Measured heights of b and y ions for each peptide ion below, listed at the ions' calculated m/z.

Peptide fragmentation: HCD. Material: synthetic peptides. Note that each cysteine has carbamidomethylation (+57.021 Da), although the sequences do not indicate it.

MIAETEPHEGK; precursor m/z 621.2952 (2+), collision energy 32
147.113 1 y1+
204.134 6 y2+
245.132 43 b2+
316.169 17 b3+
333.177 6 y3+
399.193 1 y7++
445.212 4 b4+
463.714 1 y8++
470.236 5 y4+
499.233 10 y9++
555.775 3 y10++
567.289 54 y5+
696.331 7 y6+
797.379 28 y7+
909.413 4 b8+
926.421 22 y8+
997.458 100 y9+
1038.456 1 b9+
1110.543 6 y10+

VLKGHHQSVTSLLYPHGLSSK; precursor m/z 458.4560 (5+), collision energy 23
147.113 8 y1+
213.160 11 b2+
234.145 3 y2+
296.500 3 b8+++
314.674 30 y6++
321.177 3 y3+
334.519 10 y9+++
363.201 97 y7++
363.205 97 b10+++
372.213 8 y10+++
401.224 8 y11+++
444.246 36 b8++
444.732 77 y8++
491.282 13 y5+
493.780 45 b9++
501.274 100 y9++
544.304 23 b10++
557.816 27 y10++
585.313 4 y16+++
587.820 74 b11++
601.332 34 y11++
628.341 9 y6+
644.362 21 b12++
651.856 13 y12++
700.904 6 b13++
701.390 7 y13++
725.394 58 y7+
888.457 10 y8+

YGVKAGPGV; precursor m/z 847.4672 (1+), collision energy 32
221.092 23 b2+
272.160 22 y3+
320.160 19 b3+
329.182 14 y4+
400.219 9 y5+
448.255 29 b4+
519.293 100 b5+
528.314 55 y6+
576.314 75 b6+
627.382 10 y7+
673.367 4 b7+
684.404 6 y8+
730.388 8 b8+

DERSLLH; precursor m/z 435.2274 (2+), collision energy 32
156.077 100 y1+
244.609 1 b4++
245.077 1 b2+
269.161 7 y2+
301.151 1 b5++
313.193 4 y5++
377.714 22 y6++
382.245 1 y3+
401.178 3 b3+
469.277 2 y4+
488.210 6 b4+
601.294 26 b5+
625.378 1 y5+
714.378 38 b6+

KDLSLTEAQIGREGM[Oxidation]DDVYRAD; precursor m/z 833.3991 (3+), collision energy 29
134.045 4 y1+
244.129 34 b2+
357.213 34 b3+
444.245 11 b4+
524.246 6 y4+
557.329 16 b5+
623.315 43 y5+
658.377 7 b6+
671.788 5 y11++
700.299 14 y12++
738.342 26 y6+
756.841 13 y13++
787.420 7 b7+
820.870 13 y14++
853.369 7 y7+
856.389 39 y15++
858.457 6 b8+
880.928 6 b16++
920.910 30 y16++
938.441 9 b17++
971.434 100 y17++
986.515 6 b9+
987.975 4 b18++
1027.976 41 y18++
1057.426 4 y9+
1071.492 70 y19++
1128.034 56 y20++
1185.547 54 y21++

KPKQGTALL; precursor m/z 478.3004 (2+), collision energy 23
132.102 16 y1+
226.155 11 b2+
245.186 16 y2+
316.223 1 y3+
354.250 2 b3+
356.211 8 b7++
412.753 100 b8++
414.253 7 y8++
482.309 2 b4+
539.330 1 b5+
602.351 2 y6+
640.378 6 b6+
711.415 30 b7+
730.446 8 y7+
824.499 23 b8+
827.499 26 y8+

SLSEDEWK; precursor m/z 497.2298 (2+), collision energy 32
147.113 5 y1+
201.123 26 b2+
333.192 31 y2+
397.172 1 y6++
453.714 1 y7++
462.235 6 y3+
577.262 14 y4+
661.268 1 b6+
706.304 9 y5+
793.336 100 y6+
906.420 2 y7+

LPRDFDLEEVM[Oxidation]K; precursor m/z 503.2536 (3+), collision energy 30
147.113 9 y1+
294.148 24 y2+
372.687 33 b6++
382.697 2 y6++
393.217 18 y3+
482.272 7 b4+
493.751 2 b8++
522.259 33 y4+
629.341 7 b5+
649.308 2 y10++
651.302 43 y5+
697.835 53 y11++
744.367 100 b6+
764.386 12 y6+
857.452 21 b7+
986.494 5 b8+
1115.537 2 b9+

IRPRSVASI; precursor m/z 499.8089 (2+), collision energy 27
132.102 4 y1+
219.134 8 y2+
262.177 1 b4++
270.192 5 b2+
390.746 2 b7++
434.262 5 b8++
443.267 100 y8++
729.425 25 y7+

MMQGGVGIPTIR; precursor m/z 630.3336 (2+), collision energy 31
175.119 10 y1+
263.088 15 b2+
288.203 2 y2+
389.251 3 y3+
391.147 10 b3+
448.168 2 b4+
486.303 100 y4+
499.293 4 y10++
505.190 2 b5+
564.813 1 y11++
599.388 10 y5+
604.258 2 b6+
656.409 85 y6+
661.280 1 b7+
755.477 15 y7+
774.364 1 b8+
812.499 27 y8+
869.520 94 y9+
997.579 40 y10+
1128.619 5 y11+

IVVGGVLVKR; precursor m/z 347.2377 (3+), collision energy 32
175.119 39 y1+
213.160 10 b2+
258.187 6 y4++
303.214 13 y2+
307.721 3 y5++
336.232 3 y6++
364.742 17 y7++
402.282 23 y3+
426.271 3 b5+
515.366 46 y4+
614.435 7 y5+
671.456 17 y6+
728.478 100 y7+
827.546 8 y8+

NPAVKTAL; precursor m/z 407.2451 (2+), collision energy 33
132.102 97 y1+
203.139 27 y2+
212.103 36 b2+
283.140 15 b3+
304.187 12 y3+
350.224 100 y7++
432.282 80 y4+
531.350 44 y5+
602.387 42 y6+
699.440 8 y7+

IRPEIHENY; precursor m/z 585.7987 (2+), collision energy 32
182.081 15 y1+
270.192 23 b2+
296.124 16 y2+
373.719 100 b6++
425.167 3 y3+
438.240 82 b7++
495.262 71 b8++
496.288 60 b4+
562.226 16 y4+
609.372 96 b5+
675.310 4 y5+
746.431 60 b6+
875.473 28 b7+
901.405 17 y7+
989.516 5 b8+

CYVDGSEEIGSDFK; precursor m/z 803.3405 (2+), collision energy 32
147.113 19 y1+
294.181 19 y2+
324.101 100 b2+
409.208 11 y3+
423.170 35 b3+
538.197 8 b4+
553.262 53 y5+
666.346 33 y6+
795.388 17 y7+
924.431 14 y8+
1011.463 14 y9+
1068.484 55 y10+
1183.511 89 y11+
1282.580 65 y12+